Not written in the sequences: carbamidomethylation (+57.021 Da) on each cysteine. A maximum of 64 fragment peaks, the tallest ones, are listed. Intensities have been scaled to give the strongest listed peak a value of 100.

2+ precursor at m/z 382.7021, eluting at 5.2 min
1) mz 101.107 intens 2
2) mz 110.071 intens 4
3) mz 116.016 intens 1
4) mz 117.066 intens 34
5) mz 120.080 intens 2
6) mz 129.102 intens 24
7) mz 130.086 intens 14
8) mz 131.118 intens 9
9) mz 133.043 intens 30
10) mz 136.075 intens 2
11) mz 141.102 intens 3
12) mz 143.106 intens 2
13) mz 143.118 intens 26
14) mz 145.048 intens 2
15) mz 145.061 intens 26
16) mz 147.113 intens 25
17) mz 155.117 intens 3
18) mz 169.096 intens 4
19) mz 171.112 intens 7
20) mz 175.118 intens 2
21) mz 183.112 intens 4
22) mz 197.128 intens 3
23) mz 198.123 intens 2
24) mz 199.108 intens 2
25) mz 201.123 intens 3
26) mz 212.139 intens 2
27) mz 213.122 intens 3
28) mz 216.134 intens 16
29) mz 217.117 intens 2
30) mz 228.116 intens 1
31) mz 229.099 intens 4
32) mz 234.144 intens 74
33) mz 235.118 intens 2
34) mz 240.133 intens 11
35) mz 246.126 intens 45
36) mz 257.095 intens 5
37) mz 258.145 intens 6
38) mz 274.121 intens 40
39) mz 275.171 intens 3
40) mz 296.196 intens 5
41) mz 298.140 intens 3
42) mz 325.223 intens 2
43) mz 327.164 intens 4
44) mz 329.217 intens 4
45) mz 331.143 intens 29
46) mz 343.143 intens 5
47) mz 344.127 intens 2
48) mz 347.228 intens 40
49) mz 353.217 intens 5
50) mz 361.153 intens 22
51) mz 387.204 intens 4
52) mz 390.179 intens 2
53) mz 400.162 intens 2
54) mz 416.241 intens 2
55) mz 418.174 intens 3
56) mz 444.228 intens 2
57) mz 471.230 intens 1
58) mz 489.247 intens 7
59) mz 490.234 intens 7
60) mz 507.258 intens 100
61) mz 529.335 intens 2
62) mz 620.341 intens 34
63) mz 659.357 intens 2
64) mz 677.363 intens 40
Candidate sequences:
- SGLCLSK, probability 0.95
Elemental formula: C31H57N9O11S; Theoretical neutral mass: 763.3898 Da; Error: -0.2 ppm; Matched intensity: 89%; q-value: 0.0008; Neutral mass: 763.390 Da; Order not fixed by the main ion series: none
Fragment annotation:
immonium K 101.107
a2 117.066
y1-H2O 129.102
y1-NH3 130.086
immonium C(cam) 133.043
int(GL-CO) 143.118
b2 145.061
y1 147.113
int(GL) 171.112
int(LS-H2O) 183.112
int(LS) 201.123
y2-H2O 216.134
y2-NH3 217.117
y2 234.144
b3-H2O 240.133
int(LC-CO) 246.126
b3 258.145
int(LC) 274.121
y3-H2O 329.217
int(GLC) 331.143
int(CLS-H2O) 343.143
y3 347.228
int(CLS) 361.153
int(LCL) 387.204
a4 390.179
b4-H2O 400.162
b4 418.174
int(GLCL) 444.228
y4-H2O 489.247
y4-NH3 490.234
y4 507.258
y5 620.341
y6-H2O 659.357
y6 677.363

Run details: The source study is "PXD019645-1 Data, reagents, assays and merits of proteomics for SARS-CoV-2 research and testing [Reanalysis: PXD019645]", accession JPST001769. Proteins were cut into peptides with trypsin. These spectra were measured on Orbitrap Fusion Lumos.